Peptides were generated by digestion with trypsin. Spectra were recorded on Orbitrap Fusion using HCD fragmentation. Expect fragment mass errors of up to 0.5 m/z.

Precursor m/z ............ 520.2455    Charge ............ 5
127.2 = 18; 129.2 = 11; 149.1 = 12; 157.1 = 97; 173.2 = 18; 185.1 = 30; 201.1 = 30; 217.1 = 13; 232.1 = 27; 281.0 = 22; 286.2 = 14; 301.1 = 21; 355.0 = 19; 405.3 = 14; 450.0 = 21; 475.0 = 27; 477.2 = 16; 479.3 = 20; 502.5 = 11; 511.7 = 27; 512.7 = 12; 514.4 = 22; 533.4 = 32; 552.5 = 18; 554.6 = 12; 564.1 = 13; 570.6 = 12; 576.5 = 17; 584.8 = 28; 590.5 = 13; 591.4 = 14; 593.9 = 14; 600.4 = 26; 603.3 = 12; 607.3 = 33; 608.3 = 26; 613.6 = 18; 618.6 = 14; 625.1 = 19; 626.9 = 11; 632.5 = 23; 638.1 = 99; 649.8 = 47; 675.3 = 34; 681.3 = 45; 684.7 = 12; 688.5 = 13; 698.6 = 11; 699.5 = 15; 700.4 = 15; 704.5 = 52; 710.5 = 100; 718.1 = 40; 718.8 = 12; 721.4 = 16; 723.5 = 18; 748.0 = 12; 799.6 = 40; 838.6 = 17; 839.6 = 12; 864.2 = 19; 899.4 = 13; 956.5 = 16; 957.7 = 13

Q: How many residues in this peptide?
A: The peptide is 24 residues long.

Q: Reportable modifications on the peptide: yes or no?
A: No, none to report.

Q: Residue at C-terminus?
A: R, arginine.

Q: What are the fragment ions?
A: 232.1 y2 +GR, 475.0 y4 +NE, 699.5 y6 +SH, 514.4 y9^2 +EAQ, 718.1 y13^2, 799.6 y14^2 +Y, 533.4 y14^3, 864.2 y15^2 +E, 899.4 y16^2 +A, 956.5 y17^2 +N, 638.1 y17^3, 185.1 b2 +AL, 157.1 a2 or y1-18, 681.3 y18^3 or y6-18

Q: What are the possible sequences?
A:
- ALGDLSENAEYHAAKEAQSHNEGR (near certain, 99%)

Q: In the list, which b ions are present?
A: b2.

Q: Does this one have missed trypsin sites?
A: The missed-cleavage count is 1, with no cut after K15.

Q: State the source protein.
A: Transcription elongation factor GreA (greA, A0A1S1P4F8), residues 40 to 63.

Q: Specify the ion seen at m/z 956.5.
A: mz=956.5; ion=y17^2; description=the last 17 residues (NAEYHAAKEAQSHNEGR), charge 2+